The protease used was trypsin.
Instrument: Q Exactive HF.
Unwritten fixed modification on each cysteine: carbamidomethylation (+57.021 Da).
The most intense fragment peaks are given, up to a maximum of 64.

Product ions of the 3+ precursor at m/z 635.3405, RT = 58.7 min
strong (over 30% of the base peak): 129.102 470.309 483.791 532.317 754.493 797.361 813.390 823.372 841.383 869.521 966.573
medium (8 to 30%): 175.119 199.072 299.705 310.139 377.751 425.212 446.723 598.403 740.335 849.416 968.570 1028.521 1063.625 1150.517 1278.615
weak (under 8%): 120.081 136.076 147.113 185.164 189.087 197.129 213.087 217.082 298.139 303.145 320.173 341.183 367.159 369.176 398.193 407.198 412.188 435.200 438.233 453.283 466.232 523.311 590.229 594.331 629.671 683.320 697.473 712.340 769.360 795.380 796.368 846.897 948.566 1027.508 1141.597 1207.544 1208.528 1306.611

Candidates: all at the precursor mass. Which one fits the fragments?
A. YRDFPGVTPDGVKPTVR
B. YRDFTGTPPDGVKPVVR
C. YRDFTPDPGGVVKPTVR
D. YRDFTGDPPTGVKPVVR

B fits best. Matching the b and y ions to the spectrum gives 4 for A, 20 for B, 4 for C and 14 for D.

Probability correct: 99%
Ion assignments:
y1: 175.119
y4: 470.309
y5: 598.403
y5^2+: 299.705
y6: 697.473
y7: 754.493
y7^2+: 377.751
y8: 869.521
y9: 966.573
y9^2+: 483.791
y10: 1063.625
y10^2+: 532.317
b2: 320.173
b3: 435.200
b5: 683.320
b6: 740.335
b7: 841.383
b10: 1150.517
b11: 1207.544
b12: 1306.611
y4-NH3: 453.283
y9-H2O: 948.566
y10-H2O^2+: 523.311
b2-NH3: 303.145
b7-H2O: 823.372
b7-H2O^2+: 412.188
a6: 712.340
a7: 813.390
a12: 1278.615
internal-PV: 197.129
internal-PD: 213.087
internal-PPD: 310.139
internal-PPDG: 367.159
internal-PDGV: 369.176
internal-PPDGV: 466.232
Imm-F: 120.081
Imm-Y: 136.076